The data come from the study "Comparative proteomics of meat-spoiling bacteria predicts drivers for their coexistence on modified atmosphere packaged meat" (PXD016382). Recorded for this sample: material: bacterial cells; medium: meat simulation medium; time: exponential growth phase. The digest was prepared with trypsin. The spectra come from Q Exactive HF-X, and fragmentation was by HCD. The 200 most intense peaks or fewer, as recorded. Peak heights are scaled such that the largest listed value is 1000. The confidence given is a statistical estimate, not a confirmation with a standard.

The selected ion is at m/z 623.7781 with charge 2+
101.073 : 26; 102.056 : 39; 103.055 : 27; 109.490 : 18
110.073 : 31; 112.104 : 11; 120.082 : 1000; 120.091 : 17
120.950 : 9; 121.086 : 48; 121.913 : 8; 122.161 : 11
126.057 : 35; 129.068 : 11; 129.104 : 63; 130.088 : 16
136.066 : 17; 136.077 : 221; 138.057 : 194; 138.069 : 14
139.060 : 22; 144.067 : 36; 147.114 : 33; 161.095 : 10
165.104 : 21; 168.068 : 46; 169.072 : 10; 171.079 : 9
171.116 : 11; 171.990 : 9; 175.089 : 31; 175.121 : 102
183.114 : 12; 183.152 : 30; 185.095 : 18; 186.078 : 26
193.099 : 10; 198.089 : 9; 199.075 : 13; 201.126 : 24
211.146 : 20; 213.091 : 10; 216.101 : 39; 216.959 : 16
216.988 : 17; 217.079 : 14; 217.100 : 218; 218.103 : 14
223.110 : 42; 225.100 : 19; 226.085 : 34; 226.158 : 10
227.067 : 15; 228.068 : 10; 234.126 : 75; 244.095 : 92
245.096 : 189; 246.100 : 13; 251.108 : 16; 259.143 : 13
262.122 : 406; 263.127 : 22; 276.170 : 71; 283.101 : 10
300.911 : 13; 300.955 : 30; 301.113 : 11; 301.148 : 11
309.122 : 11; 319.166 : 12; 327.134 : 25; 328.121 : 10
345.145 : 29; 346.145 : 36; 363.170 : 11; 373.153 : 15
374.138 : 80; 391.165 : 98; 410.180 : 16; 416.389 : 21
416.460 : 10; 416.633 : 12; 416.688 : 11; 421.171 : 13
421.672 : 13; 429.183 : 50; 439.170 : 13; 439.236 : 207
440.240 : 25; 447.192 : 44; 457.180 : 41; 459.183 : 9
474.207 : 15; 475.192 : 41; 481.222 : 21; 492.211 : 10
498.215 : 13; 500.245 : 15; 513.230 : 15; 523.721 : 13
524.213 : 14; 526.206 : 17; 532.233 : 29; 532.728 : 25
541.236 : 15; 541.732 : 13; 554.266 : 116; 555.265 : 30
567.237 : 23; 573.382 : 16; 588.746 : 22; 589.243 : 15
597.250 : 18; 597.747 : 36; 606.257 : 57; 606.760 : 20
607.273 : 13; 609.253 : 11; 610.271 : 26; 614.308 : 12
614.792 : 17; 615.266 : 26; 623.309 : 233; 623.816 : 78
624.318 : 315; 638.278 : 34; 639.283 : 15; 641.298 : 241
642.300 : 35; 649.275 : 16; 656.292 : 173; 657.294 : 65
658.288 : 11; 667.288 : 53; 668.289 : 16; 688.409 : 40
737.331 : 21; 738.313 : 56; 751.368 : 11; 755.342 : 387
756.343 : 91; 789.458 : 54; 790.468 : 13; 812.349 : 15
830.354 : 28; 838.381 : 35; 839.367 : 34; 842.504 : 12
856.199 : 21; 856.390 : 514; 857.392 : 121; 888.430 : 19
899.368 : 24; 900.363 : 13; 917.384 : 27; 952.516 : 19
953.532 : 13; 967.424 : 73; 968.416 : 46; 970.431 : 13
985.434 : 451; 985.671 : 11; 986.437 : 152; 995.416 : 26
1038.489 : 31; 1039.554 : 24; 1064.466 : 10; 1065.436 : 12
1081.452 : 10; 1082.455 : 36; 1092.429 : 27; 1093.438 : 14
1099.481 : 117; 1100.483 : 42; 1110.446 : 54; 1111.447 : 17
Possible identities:
- FNETNSDYTR (99%)
Theoretical neutral mass: 1245.5262 Da; Intensity explained: 61%; Bond coverage: 9 of 9; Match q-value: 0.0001; Precursor neutral mass: 1245.542 Da; Order taken from the database: none
Fragment matches: 175.12 y1; 276.17 y2; 439.24 y3; 554.27 y4; 641.30 y5; 755.34 y6; 856.39 y7; 985.43 y8; 1099.48 y9; 262.12 b2; 391.17 b3; 492.21 b4; 606.26 b5; 259.14 y2-17; 737.33 y6-18; 738.31 y6-17; 838.38 y7-18; 839.37 y7-17; 967.42 y8-18; 968.42 y8-17; 1082.46 y9-17; 541.24 y9-18^2; 245.10 b2-17; 373.15 b3-18; 374.14 b3-17; 474.21 b4-18; 475.19 b4-17; 234.13 a2; 363.17 a3; 615.27 precursor-17^2; 198.09 internal TN-18; 216.10 internal TN; 226.09 internal NE-18; 244.10 internal NE; 327.13 internal NET-18; 345.15 internal NET; 102.06 immonium E; 120.08 immonium F; 136.08 immonium Y; 121.09 immonium F 13C; 246.10 b2-17 13C; 263.13 b2 13C; 440.24 y3 13C; 555.27 y4 13C; 642.30 y5 13C; 756.34 y6 13C; 857.39 y7 13C; 986.44 y8 13C; 1100.48 y9 13C